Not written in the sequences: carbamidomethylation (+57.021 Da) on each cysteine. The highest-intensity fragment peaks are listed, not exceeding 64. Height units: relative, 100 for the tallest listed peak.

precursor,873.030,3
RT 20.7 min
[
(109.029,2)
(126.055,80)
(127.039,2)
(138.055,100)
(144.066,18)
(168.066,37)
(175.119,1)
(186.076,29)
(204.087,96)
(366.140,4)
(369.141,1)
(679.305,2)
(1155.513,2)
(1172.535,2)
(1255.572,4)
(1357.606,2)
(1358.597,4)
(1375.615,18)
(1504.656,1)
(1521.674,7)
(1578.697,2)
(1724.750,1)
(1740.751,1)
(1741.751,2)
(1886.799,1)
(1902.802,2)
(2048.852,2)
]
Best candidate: no reliable match
Measured neutral mass: 2616.068 Da

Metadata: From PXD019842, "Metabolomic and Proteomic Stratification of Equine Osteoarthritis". The sample comes from Equus caballus. Synovial fluid from horses with varying osteoarthritis severity was analysed by label-free proteomics, both native and after ProteoMiner depletion. The study aims to find protein markers that stratify osteoarthritis severity. Recorded for this sample: material: synovial fluid; extract: native (no depletion). Proteins were subjected to digestion with trypsin. The instrument in this experiment was Q Exactive.